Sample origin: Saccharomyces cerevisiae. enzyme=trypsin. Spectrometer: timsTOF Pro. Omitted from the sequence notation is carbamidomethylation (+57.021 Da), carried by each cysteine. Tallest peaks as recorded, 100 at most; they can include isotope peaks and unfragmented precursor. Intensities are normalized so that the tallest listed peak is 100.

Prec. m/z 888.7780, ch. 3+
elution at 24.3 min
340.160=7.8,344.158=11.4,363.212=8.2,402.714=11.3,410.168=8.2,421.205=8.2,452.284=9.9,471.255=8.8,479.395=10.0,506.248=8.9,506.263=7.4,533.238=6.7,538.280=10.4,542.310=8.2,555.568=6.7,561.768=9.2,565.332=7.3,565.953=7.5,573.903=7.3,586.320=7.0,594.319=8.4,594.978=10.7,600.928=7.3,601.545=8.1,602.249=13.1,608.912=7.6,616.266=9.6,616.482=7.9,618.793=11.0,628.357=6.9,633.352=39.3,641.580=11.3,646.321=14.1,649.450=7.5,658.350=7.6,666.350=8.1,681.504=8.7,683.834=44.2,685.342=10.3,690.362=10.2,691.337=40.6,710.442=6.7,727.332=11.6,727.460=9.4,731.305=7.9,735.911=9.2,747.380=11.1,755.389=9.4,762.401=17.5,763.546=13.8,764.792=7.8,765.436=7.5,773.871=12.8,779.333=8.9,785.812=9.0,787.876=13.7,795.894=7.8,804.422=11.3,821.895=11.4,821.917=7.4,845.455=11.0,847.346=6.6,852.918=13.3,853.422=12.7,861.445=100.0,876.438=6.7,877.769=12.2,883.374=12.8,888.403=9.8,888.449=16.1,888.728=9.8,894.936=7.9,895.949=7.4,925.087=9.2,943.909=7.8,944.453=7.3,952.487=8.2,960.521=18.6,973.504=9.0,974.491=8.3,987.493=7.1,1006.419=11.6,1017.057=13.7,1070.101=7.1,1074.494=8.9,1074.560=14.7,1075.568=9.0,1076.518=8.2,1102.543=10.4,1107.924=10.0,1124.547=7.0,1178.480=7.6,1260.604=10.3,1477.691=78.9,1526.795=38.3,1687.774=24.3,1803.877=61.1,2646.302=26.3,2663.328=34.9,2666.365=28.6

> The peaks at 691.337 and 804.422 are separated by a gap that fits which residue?
Here the gap is 113.085, a match for leucine or isoleucine (L/I) with its residue mass of 113.084.

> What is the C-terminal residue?
K = lysine.

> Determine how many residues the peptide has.
24 amino acid residues.

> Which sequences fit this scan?
* LLGSYVENFDPNQLNVGIWSGDVK | high, 99%

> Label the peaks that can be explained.
  340.160 internal PNQ
  402.714 y7++
  421.205 internal LGSY
  594.319 y11++
  633.352 b6+
  658.350 y12++
  666.350 internal PNQLNV
  691.337 y6+
  755.389 y14-NH3++
  762.401 b7+
  804.422 y7+
  861.445 y8+
  876.438 b8+
  894.936 y16++
  960.521 y9+
  1074.560 y10+
  1075.568 y10+ isotope
  1477.691 b13+
  1526.795 y14+
  1687.774 b15-NH3+
  1803.877 b16+

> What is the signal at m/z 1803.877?
m/z 1803.877 is b16+: the first 16 residues (LLGSYVENFDPNQLNV), charge 1+.

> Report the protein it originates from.
Intermembrane lipid transfer protein VPS13 (VPS13, Q07878), residues 13 to 36.